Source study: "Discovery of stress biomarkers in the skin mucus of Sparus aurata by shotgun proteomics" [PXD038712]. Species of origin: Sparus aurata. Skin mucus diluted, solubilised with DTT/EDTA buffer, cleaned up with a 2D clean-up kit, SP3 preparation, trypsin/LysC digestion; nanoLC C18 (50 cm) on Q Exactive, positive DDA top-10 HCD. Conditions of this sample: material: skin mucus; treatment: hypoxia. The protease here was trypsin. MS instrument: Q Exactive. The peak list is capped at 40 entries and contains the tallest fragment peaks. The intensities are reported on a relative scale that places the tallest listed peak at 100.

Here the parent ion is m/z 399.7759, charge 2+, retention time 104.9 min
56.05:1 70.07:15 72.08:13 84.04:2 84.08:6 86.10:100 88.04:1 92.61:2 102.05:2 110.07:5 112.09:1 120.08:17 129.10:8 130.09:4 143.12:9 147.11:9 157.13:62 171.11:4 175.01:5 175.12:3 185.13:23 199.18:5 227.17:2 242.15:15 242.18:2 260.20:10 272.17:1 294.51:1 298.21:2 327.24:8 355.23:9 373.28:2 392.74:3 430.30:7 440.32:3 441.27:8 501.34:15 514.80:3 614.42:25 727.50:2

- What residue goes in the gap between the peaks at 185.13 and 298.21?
  It works out to 113.08, which fits leucine or isoleucine (L/I) (residue mass 113.08).

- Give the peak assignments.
  147.11 y(1)+ | 260.20 y(2)+ | 373.28 y(3)+ | 430.30 y(4)+ | 501.34 y(5)+ | 614.42 y(6)+ | 727.50 y(7)+ | 185.13 b(2)+ | 298.21 b(3)+ | 129.10 y(1)-H2O+ | 130.09 y(1)-NH3+ | 242.18 y(2)-H2O+ | 157.13 a(2)+ | 143.12 int(GL-CO) | 171.11 int(GL) | 199.18 int(LL-CO) | 227.17 int(LL) | 242.15 int(LAG) | 355.23 int(LLAG) | 84.08 imm. K-NH3 | 86.10 imm. L/I

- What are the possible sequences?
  {"ALLAGLLK": 0.99}

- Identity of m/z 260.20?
  At m/z 260.20 the ion is y(2)+, which denotes the last 2 residues (LK), charge 1+.

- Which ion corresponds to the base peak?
  At m/z 86.10: imm. L/I, corresponding to the immonium ion of leucine or isoleucine.

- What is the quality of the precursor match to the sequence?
  Theoretical m/z = 399.7760, thus error = -0.3 ppm.